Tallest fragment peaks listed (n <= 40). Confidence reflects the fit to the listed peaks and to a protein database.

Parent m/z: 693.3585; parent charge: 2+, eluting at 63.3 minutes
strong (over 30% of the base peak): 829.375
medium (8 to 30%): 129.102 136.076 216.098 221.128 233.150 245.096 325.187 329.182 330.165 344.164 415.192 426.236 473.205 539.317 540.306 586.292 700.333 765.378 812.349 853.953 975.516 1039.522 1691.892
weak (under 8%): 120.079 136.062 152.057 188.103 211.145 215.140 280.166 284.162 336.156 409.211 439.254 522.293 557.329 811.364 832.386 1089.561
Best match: M(ox)PVELNEPLNTL
Est. probability: 0.99
Elemental formula: C60H100N14O21S | Mass error: +8.4 ppm | Bonds covered: 8 of 11 | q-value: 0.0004 | Measured neutral mass: 1384.702 Da | Residues the ladder does not order: M1-P2, P8-L9, T11-L12
Identified fragments: y2 233.150, y5 557.329, b2 245.096, b3 344.164, b4 473.205, b5 586.292, b6 700.333, b7 829.375, b9 1039.522, y2-18 215.140, y3-18 329.182, y3-17 330.165, y5-18 539.317, y5-17 540.306, b3-64 280.166, b4-64 409.211, b5-64 522.293, b7-64 765.378, b7-18 811.364, b7-17 812.349, b9-64 975.516, b10-64 1089.561, internal NT-28 188.103, internal PL 211.145, internal NT 216.098, internal PLN 325.187, internal PLNT 426.236, internal PVEL 439.254

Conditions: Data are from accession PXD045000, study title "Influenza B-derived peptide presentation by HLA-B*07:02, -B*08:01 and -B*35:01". The sample comes from Homo sapiens. Experimental condition: strain: C1R.B*35:01; material: B-lymphoblastoid cells; genotype: transfected with HLA-B*35:01; treatment: uninfected; extract: HLA class I peptides immunopurified with W6/32 antibody; fraction: pool 6. Note that the peptides were measured with no protease digestion. Data acquired on Q Exactive.